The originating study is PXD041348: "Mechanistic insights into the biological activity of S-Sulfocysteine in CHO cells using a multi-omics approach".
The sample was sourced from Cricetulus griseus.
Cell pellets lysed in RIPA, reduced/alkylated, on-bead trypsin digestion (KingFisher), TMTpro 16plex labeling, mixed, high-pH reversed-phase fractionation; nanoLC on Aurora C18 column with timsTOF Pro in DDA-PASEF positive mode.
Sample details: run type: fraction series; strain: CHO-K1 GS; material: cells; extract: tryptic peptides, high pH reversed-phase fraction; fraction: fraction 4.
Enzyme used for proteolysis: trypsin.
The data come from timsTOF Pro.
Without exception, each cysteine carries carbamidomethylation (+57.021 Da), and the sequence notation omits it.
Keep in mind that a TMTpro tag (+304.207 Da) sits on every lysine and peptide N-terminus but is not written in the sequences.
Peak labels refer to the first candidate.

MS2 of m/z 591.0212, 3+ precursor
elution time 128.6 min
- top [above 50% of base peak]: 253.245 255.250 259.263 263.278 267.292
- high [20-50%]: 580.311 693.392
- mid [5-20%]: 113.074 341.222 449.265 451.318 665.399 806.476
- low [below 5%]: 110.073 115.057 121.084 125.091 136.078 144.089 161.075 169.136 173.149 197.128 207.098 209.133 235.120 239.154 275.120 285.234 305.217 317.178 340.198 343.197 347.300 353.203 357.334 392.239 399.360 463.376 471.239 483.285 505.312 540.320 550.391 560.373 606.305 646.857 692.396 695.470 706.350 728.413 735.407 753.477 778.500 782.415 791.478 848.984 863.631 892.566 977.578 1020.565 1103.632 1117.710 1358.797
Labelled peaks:
b4 693.392
b3 580.311
a4 665.399
y1 451.318
b5 806.476
b2 449.265
y3^2+ 341.222
cleaved tag 305.217
y2 550.391
y7^2+ 483.285
b1 392.239
Proposed sequence: SGMIILGGGMVK (probable, 90%)
Molecular formula: C66[13C]14H141N15[15N]4O20S2
Monoisotopic mass: 1770.0393 Da
Share of listed intensity explained: 16%
Bonds covered: 8 of 11
Taxon: Cricetulus griseus
Observed mass: 1770.042 Da
Stretches of unproven order: L6-G9